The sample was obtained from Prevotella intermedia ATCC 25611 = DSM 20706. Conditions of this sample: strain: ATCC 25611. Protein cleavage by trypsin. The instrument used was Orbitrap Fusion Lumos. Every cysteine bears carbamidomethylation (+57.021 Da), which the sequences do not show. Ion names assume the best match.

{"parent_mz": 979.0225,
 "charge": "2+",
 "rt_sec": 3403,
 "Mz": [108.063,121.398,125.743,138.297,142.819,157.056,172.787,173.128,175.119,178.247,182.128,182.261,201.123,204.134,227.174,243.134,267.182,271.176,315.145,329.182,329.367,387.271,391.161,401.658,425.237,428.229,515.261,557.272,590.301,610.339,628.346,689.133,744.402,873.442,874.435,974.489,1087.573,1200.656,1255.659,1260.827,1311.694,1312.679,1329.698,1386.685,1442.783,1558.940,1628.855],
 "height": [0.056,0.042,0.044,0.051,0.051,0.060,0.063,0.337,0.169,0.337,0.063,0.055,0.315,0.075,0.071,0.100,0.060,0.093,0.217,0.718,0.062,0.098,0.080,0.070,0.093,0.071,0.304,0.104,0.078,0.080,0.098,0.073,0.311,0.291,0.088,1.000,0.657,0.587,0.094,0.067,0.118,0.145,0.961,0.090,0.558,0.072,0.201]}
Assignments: y1 +R at 175.119; y3 +VL at 387.271; y6 +NNE at 744.402; y7 +E at 873.442; y8 +T at 974.489; y9 +I at 1087.573; y10 +L at 1200.656; y11 +E at 1329.698; y12 +I at 1442.783; y13 +W at 1628.855; b2 +SI at 201.123; b3 +Q at 329.182; b4 +W at 515.261; b5 +I at 628.346; y2-NH3 at 271.176; y11-H2O at 1311.694; y11-NH3 at 1312.679; b5-H2O at 610.339; a2 at 173.128; int LI at 227.174; int IE at 243.134; int QW at 315.145; int IQW at 428.229; int QWIE at 557.272
First choice: SIQWIELITENNEVLR 99%
Molecular formula: C87H141N23O28
Explained intensity: 81%
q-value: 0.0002
Peptide ends: one end was not made by the enzyme
Order not shown by the fragments: S1-I2, N11-E13, V14-L15